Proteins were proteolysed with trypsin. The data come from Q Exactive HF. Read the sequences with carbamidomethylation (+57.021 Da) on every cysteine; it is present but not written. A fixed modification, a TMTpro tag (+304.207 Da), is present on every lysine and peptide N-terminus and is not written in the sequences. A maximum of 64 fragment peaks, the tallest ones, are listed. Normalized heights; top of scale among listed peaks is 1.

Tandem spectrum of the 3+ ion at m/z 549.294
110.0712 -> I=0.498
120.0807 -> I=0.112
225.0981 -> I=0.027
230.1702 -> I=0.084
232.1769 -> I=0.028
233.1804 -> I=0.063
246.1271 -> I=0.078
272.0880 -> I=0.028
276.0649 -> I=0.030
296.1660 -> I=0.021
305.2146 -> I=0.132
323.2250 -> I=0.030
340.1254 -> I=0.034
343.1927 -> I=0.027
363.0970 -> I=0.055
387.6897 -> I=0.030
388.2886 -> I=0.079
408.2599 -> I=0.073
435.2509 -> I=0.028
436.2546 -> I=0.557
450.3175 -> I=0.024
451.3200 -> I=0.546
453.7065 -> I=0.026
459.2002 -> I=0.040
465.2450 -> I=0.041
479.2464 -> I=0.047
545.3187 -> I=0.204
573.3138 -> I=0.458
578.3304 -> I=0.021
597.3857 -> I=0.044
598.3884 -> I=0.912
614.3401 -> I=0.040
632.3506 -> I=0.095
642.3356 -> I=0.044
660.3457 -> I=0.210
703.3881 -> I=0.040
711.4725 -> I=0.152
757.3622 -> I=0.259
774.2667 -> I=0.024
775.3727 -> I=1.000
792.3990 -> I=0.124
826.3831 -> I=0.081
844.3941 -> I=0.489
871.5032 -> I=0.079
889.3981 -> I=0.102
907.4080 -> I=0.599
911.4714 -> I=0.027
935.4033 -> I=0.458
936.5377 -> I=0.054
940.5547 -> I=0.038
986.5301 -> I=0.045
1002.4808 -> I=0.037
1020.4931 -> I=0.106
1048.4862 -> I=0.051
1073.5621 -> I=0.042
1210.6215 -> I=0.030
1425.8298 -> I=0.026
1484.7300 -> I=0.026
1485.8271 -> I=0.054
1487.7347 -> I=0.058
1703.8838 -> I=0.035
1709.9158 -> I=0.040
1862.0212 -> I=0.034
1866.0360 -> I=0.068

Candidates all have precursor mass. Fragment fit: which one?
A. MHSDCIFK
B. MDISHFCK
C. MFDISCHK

The answer is A.

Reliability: 99%
Peak labels:
451.3200	y1
598.3884	y2
711.4725	y3
871.5032	y4
986.5301	y5
1073.5621	y6
1210.6215	y7
436.2546	b1
573.3138	b2
660.3457	b3
775.3727	b4
935.4033	b5
1048.4862	b6
642.3356	b3-H2O
757.3622	b4-H2O
459.2002	b5-H2O++
408.2599	a1
545.3187	a2
632.3506	a3
907.4080	a5
1020.4931	a6
225.0981	int. HS
276.0649	int. DC
340.1254	int. HSD
363.0970	int. SDC
110.0712	immonium H
120.0807	immonium F
305.2146	tag ion